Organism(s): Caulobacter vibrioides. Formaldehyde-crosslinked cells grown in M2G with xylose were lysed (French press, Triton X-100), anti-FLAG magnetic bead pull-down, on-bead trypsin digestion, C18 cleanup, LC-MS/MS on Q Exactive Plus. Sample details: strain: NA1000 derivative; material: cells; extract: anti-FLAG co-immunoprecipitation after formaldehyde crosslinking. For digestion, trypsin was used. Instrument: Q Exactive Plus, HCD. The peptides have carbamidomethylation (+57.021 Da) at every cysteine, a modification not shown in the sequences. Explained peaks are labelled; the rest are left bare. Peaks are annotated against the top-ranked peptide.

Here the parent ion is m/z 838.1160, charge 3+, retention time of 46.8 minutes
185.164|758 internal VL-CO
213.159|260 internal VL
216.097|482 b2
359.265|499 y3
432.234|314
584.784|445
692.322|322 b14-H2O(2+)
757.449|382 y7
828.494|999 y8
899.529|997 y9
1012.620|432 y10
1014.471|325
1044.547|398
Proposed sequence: TNPGDGKETTEVATVLAANQGVVLK
Confidence: fairly high
Modified residues: none; Error: +3.2 ppm; Backbone bonds with an ion: 6 of 24; Protein: DUF4139 domain-containing protein (CCNA_01090, A0A0H3C8L8); Precursor neutral mass: 2511.326 Da; Residues whose order the peaks leave open: T1-N2, P3-V15, N19-V22, V23-K25